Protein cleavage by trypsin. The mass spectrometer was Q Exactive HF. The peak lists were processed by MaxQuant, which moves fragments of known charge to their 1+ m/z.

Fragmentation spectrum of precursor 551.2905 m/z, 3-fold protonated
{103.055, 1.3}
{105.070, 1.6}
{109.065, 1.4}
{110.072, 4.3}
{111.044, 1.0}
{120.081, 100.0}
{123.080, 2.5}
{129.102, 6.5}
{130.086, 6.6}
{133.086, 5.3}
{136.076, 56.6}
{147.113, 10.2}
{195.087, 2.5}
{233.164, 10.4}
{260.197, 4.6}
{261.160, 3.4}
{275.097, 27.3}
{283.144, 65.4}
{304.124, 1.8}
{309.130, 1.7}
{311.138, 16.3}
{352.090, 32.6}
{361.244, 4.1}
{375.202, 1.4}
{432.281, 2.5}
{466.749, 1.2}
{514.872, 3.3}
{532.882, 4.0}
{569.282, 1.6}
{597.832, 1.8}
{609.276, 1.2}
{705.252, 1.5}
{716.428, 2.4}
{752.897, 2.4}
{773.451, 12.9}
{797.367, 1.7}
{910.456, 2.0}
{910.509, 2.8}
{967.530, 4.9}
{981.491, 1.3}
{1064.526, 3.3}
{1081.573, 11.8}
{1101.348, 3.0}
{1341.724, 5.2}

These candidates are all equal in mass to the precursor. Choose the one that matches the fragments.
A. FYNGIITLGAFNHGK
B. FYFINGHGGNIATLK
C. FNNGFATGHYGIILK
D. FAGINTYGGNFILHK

Answer: B

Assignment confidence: 99%
Ions assigned:
| m/z | ion |
|---|---|
| 110.07 | imm H |
| 120.08 | imm F |
| 129.10 | y1-18 |
| 130.09 | y1-17 |
| 136.08 | imm Y |
| 147.11 | y1 |
| 195.09 | int. GH |
| 233.16 | int. FI-28 |
| 260.20 | y2 |
| 261.16 | int. FI |
| 283.14 | a2 |
| 309.13 | int. NGH |
| 311.14 | b2 |
| 361.24 | y3 |
| 375.20 | int. FIN |
| 432.28 | y4 |
| 597.83 | y12(2+) |
| 716.43 | y7 |
| 752.90 | y14(2+) |
| 773.45 | y8 |
| 910.51 | y9 |
| 967.53 | y10 |
| 1081.57 | y11 |
| 1341.72 | y13 |